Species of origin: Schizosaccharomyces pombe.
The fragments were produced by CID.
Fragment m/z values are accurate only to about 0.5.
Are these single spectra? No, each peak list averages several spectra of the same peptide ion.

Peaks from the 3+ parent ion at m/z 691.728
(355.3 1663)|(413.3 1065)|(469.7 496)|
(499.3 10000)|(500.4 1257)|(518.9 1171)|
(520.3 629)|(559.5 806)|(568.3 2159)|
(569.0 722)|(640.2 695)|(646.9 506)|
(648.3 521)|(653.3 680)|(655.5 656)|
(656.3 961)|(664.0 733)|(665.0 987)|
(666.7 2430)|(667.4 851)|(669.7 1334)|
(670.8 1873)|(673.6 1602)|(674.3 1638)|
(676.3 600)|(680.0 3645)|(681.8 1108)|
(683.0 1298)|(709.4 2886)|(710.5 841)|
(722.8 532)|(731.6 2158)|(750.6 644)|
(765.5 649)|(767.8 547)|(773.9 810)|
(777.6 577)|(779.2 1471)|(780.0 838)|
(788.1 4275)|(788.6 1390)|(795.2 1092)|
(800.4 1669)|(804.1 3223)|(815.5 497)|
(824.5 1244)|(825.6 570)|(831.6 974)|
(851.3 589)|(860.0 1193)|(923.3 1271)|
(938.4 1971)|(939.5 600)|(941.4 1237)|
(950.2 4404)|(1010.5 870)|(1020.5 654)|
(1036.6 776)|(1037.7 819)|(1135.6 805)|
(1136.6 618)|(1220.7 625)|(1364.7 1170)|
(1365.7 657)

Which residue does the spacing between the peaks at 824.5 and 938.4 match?
The observed gap, 113.9, agrees with the residue mass of asparagine (N), 114.0.

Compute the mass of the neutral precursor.
The neutral mass is 2072.162 Da, from (m/z − 1.00728) × 3.

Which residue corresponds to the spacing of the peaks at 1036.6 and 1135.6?
A gap of 99.0 fits valine (V), residue mass 99.1.

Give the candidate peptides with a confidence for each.
1) QILPTLEQLVNDPIPNIR (prob. 98%)

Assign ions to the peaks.
355.3  b3+
469.7  y8++
499.3  y4+
500.4  y4+ iso1
518.9  b9++
559.5  b10-H2O++
568.3  b10++
640.2  y11++
648.3  b6-H2O+
683.0  b12++
709.4  y6+
710.5  y6+ iso1
731.6  b13++
777.6  b7-H2O+
779.2  b14-H2O++
788.1  b14++
824.5  y7+
825.6  y7+ iso1
860.0  y15++
938.4  y8+
939.5  y8+ iso1
950.2  b17++
1020.5  y9-NH3+
1036.6  b9+
1037.7  y9+
1135.6  b10+
1136.6  b10+ iso1
1364.7  b12+
1365.7  b12+ iso1

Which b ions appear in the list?
b3, b9, b10, b12, b13, b14 and b17.

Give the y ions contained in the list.
y4, y6, y7, y8, y9, y11 and y15.

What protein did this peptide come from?
Protein phosphatase PP2A regulatory subunit A (paa1, Q9UT08), residues 518 to 535.

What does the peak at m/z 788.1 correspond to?
m/z 788.1 = b14++; the first 14 residues (QILPTLEQLVNDPI), charge 2+.